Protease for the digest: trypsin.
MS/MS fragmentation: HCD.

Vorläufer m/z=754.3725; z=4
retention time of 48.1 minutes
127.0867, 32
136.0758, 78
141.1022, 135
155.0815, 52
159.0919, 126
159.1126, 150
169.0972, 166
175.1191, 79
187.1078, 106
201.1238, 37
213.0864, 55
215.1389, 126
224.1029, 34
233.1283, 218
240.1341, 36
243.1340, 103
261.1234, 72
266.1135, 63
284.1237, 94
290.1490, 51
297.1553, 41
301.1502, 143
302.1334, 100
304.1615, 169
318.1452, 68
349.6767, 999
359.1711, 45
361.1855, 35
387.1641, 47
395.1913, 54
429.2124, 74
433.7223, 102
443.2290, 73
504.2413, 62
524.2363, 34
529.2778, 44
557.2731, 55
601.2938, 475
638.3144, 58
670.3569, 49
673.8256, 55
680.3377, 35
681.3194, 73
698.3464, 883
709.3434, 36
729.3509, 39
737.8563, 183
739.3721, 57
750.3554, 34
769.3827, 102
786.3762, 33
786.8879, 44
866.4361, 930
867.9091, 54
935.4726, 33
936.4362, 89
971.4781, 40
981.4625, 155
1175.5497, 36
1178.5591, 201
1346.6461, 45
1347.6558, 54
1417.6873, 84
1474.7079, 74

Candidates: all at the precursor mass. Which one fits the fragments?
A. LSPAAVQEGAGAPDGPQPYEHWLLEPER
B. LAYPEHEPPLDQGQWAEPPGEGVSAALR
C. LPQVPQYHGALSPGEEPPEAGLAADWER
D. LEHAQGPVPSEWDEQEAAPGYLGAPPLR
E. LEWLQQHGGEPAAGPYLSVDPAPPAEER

Candidate E. Compare the matched b and y ions: 3 for A, 2 for B, 2 for C, 4 for D and 25 for E.

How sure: confident, 98%
Identified fragments: 175.1191 (y1), 304.1615 (y2), 504.2413 (y4), 601.2938 (y5), 301.1502 (y5++), 698.3464 (y6), 349.6767 (y6++), 769.3827 (y7), 866.4361 (y8), 433.7223 (y8++), 981.4625 (y9), 243.1340 (b2), 429.2124 (b3), 670.3569 (b5), 935.4726 (b7), 1178.5591 (b10), 638.3144 (b11++), 1346.6461 (b12), 673.8256 (b12++), 1417.6873 (b13), 709.3434 (b13++), 1474.7079 (b14), 737.8563 (b14++), 786.3762 (b15++), 867.9091 (b16++), 680.3377 (y6-H2O), 681.3194 (y6-NH3), 729.3509 (b14-NH3++), 1347.6558 (b26-NH3++), 215.1389 (a2), 127.0867 (internal-GP-CO), 141.1022 (internal-PA-CO), 155.0815 (internal-GP), 159.1126 (internal-SV-CO), 169.0972 (internal-PA), 187.1078 (internal-SV), 201.1238 (internal-LS), 213.0864 (internal-DP), 233.1283 (internal-PY-CO), 240.1341 (internal-PAA), 261.1234 (internal-PY), 266.1135 (internal-GEP-H2O), 284.1237 (internal-GEP), 297.1553 (internal-PAAG), 302.1334 (internal-SVD), 318.1452 (internal-GPY), 395.1913 (internal-PPAE), 524.2363 (internal-PPAEE), 557.2731 (internal-EWLQ), 136.0758 (imm(Y)), 159.0919 (imm(W))